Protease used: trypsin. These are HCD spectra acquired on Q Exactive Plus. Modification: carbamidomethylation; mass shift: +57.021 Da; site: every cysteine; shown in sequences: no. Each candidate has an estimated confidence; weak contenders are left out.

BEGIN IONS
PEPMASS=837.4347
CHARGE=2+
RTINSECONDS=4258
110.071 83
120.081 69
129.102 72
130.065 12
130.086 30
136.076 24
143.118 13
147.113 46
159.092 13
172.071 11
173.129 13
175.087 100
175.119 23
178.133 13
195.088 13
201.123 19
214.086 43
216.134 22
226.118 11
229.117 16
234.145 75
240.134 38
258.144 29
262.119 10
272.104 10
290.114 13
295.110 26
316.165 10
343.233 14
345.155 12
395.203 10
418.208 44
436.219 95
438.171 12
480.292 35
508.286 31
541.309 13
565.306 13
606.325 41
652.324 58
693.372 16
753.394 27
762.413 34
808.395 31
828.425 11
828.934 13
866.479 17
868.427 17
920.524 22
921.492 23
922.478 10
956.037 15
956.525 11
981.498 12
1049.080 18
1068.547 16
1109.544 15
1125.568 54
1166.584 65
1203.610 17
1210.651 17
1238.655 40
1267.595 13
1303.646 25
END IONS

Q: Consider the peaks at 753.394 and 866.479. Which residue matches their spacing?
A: Here the gap is 113.085, a match for leucine or isoleucine (L/I) with its residue mass of 113.084.

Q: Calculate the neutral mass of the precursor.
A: That works out to 1672.855 Da: (m/z − 1.00728) × 2.

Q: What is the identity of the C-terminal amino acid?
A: K, lysine.

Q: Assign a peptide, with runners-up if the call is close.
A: LSGLHGQDLFGIW(+15.99)SK (probable)

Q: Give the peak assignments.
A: 110.071 -> immonium H; 120.081 -> immonium F; 129.102 -> y1-H2O; 130.086 -> y1-NH3; 147.113 -> y1; 159.092 -> immonium W; 173.129 -> a2; 195.088 -> int HG; 201.123 -> b2; 216.134 -> y2-H2O; 229.117 -> int DL; 234.145 -> y2; 240.134 -> b3-H2O; 258.144 -> b3; 262.119 -> int W(+15.99)S-CO; 272.104 -> int W(+15.99)S-H2O; 290.114 -> int W(+15.99)S; 316.165 -> int IW(+15.99); 395.203 -> int SGLH; 418.208 -> y3-H2O; 436.219 -> y3; 438.171 -> int HGQD; 480.292 -> a5; 508.286 -> b5; 565.306 -> b6; 606.325 -> y5; 652.324 -> y11 2+; 693.372 -> b7; 753.394 -> y6; 808.395 -> b8; 828.425 -> p-H2O 2+; 828.934 -> p-H2O 2+ isotope; 866.479 -> y7; 981.498 -> y8; 1068.547 -> b10; 1125.568 -> b11; 1166.584 -> y10; 1210.651 -> a12; 1238.655 -> b12; 1303.646 -> y11

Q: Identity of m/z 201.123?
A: The peak at m/z 201.123 is the ion b2, which here means the first 2 residues (LS), charge 1+.

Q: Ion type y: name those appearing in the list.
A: y1, y2, y3, y5, y6, y7, y8, y10 and y11.

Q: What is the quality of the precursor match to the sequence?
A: The expected m/z is 837.4359, making the error -1.5 ppm.

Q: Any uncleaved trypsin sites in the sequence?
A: No site was missed.